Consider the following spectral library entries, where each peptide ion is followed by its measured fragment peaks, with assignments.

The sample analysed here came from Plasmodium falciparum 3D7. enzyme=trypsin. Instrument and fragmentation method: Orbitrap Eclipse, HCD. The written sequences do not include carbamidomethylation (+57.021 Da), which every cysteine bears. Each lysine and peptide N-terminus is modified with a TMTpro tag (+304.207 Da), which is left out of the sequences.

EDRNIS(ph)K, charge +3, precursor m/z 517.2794
#1 230.170  16
#2 305.214  24 (tag ion)
#3 353.196  15 (b3 2+)
#4 388.288  15
#5 396.220  9
#6 410.217  16 (b4 2+)
#7 434.257  17 (b1)
#8 451.320  20 (y1)
#9 452.288  15 (y5-H3PO4 2+)
#10 452.762  13
#11 484.620  100 (prec-H3PO4 3+)
#12 490.624  28
#13 501.270  14
#14 509.802  12 (y6-H3PO4 2+)
#15 510.276  23
#16 520.342  18 (y2-H3PO4)
#17 549.284  18 (b2)
#18 611.845  9
#19 637.348  10
#20 637.848  13
#21 640.357  11
#22 645.860  39
#23 646.359  62
#24 648.867  47
#25 649.367  63
#26 654.865  10
#27 655.365  12
#28 657.873  10
#29 658.373  15
#30 802.402  11 (b4-NH3)
#31 1112.549  9
#32 1114.553  9
#33 1125.588  12
#34 1129.574  27
#35 1131.575  31
#36 1135.593  20
#37 1137.594  20
#38 1139.600  14
#39 1141.609  25
#40 1143.608  38
Estimated confidence: almost certain

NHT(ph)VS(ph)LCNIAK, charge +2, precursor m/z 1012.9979
#1 110.071  15 (immonium H)
#2 181.583  57
#3 230.170  48
#4 233.180  23
#5 248.193  12
#6 305.214  62 (tag ion)
#7 388.288  26
#8 391.263  12 (a1)
#9 419.258  58 (b1)
#10 451.321  100 (y1)
#11 522.357  63 (y2)
#12 528.322  26 (a2)
#13 556.317  34 (b2)
#14 635.443  11 (y3)
#15 639.354  87 (b3-H3PO4)
#16 710.429  15
#17 738.422  32 (b4-H3PO4)
#18 749.486  13 (y4)
#19 807.446  12
#20 907.012  22
#21 909.514  12 (y5)
#22 915.523  93
#23 924.528  60
#24 973.517  11
#25 1091.623  12 (y7-H3PO4)
#26 1092.621  19
#27 1191.692  17
#28 1195.601  13
#29 1213.614  13
#30 1274.728  19
#31 1308.685  10
#32 1379.722  12
#33 1652.880  10
#34 1668.899  18
#35 1670.897  20
#36 1673.909  12
#37 1674.909  15
#38 1686.913  15
#39 1692.919  11
#40 1900.925  10
Estimated confidence: almost certain

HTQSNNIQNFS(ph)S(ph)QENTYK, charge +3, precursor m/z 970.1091
#1 110.071  16 (immonium H)
#2 120.081  16 (immonium F)
#3 181.580  11
#4 181.586  48
#5 230.170  26
#6 267.109  15
#7 305.214  32 (tag ion)
#8 336.194  13 (b3 2+)
#9 379.709  11 (b4 2+)
#10 388.288  16
#11 396.151  11
#12 414.278  28 (a1)
#13 427.726  19 (b5-H2O 2+)
#14 436.731  18 (b5 2+)
#15 442.274  75 (b1)
#16 451.320  100 (y1)
#17 471.242  21
#18 479.755  16
#19 484.747  14 (b6-H2O 2+)
#20 485.240  29 (b6-NH3 2+)
#21 493.752  73 (b6 2+)
#22 527.785  11
#23 543.321  32 (b2)
#24 550.295  34 (b7 2+)
#25 614.384  60 (y2)
#26 653.370  10 (b3-H2O)
#27 671.380  31 (b3)
#28 715.431  47 (y3)
#29 758.413  11 (b4)
#30 812.450  10 (y4-NH3)
#31 829.473  36 (y4)
#32 872.455  14 (b5)
#33 958.513  26 (y5)
#34 986.497  42 (b6)
#35 1071.587  12 (a7)
#36 1099.581  28 (b7)
#37 1224.616  13
#38 1225.621  14
#39 1227.641  12 (b8)
#40 1228.643  14 (b8 isotope)
Estimated confidence: almost certain

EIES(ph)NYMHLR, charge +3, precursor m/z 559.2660
#1 110.071  24 (immonium H)
#2 136.076  54 (immonium Y)
#3 167.045  6
#4 175.119  37 (y1)
#5 181.586  9
#6 213.135  15 (y3 2+)
#7 250.082  14
#8 251.150  10 (internal HL)
#9 269.107  12 (internal MH)
#10 271.177  5 (y2-NH3)
#11 288.203  25 (y2)
#12 295.104  6
#13 305.215  11 (tag ion)
#14 406.262  13 (a1)
#15 407.717  18
#16 408.236  11 (y3-NH3)
#17 413.145  8
#18 416.231  8
#19 425.262  60 (y3)
#20 430.228  5
#21 434.257  100 (b1)
#22 489.249  5
#23 519.346  11 (a2)
#24 520.932  6
#25 529.331  6 (b2-H2O)
#26 547.341  50 (b2)
#27 556.302  54 (y4)
#28 566.287  14
#29 676.384  8 (b3)
#30 719.366  18 (y5)
#31 729.350  10
#32 745.405  7 (b4-H3PO4)
#33 831.453  5
#34 833.408  5 (y6)
#35 859.448  26 (b5-H3PO4)
#36 902.429  6 (y7-H3PO4)
#37 1014.449  9
#38 1022.512  5 (b6-H3PO4)
#39 1031.472  18 (y8-H3PO4)
#40 1144.557  9 (y9-H3PO4)
Estimated confidence: almost certain

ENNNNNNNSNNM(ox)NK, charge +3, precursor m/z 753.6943
#1 181.060  16
#2 181.586  12
#3 184.071  14 (internal NS-H2O)
#4 202.082  14 (internal NS)
#5 212.066  22
#6 229.093  27 (internal NN)
#7 230.170  26
#8 262.085  9 (internal NM(ox))
#9 281.088  10
#10 298.114  10
#11 299.098  10
#12 305.214  95 (tag ion)
#13 309.083  15
#14 388.288  100
#15 406.098  10
#16 406.262  14 (a1)
#17 434.257  73 (b1)
#18 437.205  11
#19 451.320  99 (y1)
#20 531.310  14
#21 548.300  54 (b2)
#22 548.336  26 (y2-NH3)
#23 565.363  94 (y2)
#24 631.373  10
#25 634.348  10 (a3)
#26 648.400  31 (y3-CH4SO)
#27 662.343  60 (b3)
#28 712.399  15 (y3)
#29 745.417  10
#30 762.442  20 (y4-CH4SO)
#31 776.386  49 (b4)
#32 826.440  10 (y4)
#33 876.485  11 (y5-CH4SO)
#34 890.429  40 (b5)
#35 963.518  12 (y6-CH4SO)
#36 987.446  12 (b6-NH3)
#37 1004.472  19 (b6)
#38 1005.470  20 (b6 isotope)
#39 1118.515  9 (b7)
#40 1119.514  12 (b7 isotope)
Estimated confidence: almost certain

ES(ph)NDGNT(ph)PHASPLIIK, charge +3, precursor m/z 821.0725
#1 110.071  21 (immonium H)
#2 136.076  11
#3 181.097  8
#4 181.583  57
#5 207.124  24 (internal PH-CO)
#6 211.144  11 (internal PL)
#7 230.170  28
#8 232.177  10
#9 235.119  38 (internal PH)
#10 248.194  12
#11 305.214  33 (tag ion)
#12 318.156  9
#13 375.177  9
#14 388.288  18
#15 393.188  10 (internal PHAS)
#16 419.257  10
#17 434.257  16 (b1)
#18 451.320  100 (y1)
#19 493.728  10
#20 503.278  11 (b2-H3PO4)
#21 559.979  10
#22 564.404  61 (y2)
#23 609.324  9
#24 609.827  12
#25 610.785  16
#26 640.407  9 (y9 2+)
#27 645.775  10
#28 659.773  16 (b9-H3PO4 2+)
#29 677.488  28 (y3)
#30 680.814  10
#31 689.819  10
#32 732.348  15 (b4-H3PO4)
#33 887.625  58 (y5)
#34 903.412  26 (b6-H3PO4)
#35 974.656  25 (y6)
#36 986.449  50
#37 1004.457  17
#38 1045.693  19 (y7)
#39 1084.425  22 (b7-H3PO4)
#40 1119.472  11
Estimated confidence: almost certain